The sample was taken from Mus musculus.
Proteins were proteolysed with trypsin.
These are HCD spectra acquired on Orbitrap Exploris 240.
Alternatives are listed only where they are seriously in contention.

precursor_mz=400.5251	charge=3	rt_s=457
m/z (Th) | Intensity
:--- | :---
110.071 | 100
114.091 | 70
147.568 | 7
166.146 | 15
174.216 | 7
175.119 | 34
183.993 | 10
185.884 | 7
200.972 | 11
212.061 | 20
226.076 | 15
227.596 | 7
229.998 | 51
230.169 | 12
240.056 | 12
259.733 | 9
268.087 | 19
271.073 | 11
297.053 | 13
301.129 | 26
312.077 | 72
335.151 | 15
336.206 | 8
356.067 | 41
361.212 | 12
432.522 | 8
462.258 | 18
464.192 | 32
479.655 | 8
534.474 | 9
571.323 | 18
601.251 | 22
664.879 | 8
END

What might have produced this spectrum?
{"(+229.16)-MTHHEC(+57.02)R": "99%"}

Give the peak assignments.
110.07 imm(H), 175.12 y1, 464.19 y3, 301.13 y4++, 601.25 y4, 462.26 b2, 571.32 a3, 335.15 y2, 361.21 b1, 230.17 cleaved tag

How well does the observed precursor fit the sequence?
Error in ppm: -0.3 (calculated m/z 400.5252).

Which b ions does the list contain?
b1 and b2.